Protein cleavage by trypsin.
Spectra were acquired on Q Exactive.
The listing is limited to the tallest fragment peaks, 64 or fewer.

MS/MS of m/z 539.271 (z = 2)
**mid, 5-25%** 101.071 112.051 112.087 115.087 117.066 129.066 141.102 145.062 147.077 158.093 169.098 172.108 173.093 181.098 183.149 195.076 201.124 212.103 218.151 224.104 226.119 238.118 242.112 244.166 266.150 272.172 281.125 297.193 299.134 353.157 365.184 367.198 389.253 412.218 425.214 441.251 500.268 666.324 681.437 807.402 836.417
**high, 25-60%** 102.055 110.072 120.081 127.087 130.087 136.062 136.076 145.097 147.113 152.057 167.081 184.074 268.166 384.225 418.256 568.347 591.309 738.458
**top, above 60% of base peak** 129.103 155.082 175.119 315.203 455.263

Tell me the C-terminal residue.
Lysine, K.

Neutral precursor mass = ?
1076.527 Da, the result of (m/z minus 1.00728) times 2.

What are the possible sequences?
SGPGLLAS(ph)PAK
Estimated confidence: 0.99

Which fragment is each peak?
129.103 y1-H2O; 315.203 y3; 455.263 y5-H3PO4; 568.347 y6-H3PO4; 147.113 y1; 738.458 y8-H3PO4; 418.256 y9-H3PO4++; 384.225 y4-H3PO4; 130.087 y1-NH3; 268.166 internal-PGL; 201.124 y2-NH3; 681.437 y7-H3PO4; 212.103 internal-GPG; 299.134 b4; 836.417 y8; 281.125 b4-H2O; 297.193 y3-H2O; 666.324 y6; 242.112 b3; 224.104 b3-H2O; 412.218 b5; 117.066 a2; 218.151 y2; 145.062 b2

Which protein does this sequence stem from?
BRCT domain-containing protein (NCU02068, V5INV9), residues 464 to 474.

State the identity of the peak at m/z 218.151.
You are looking at y2 at m/z 218.151, which corresponds to the last 2 residues (AK), charge 1+.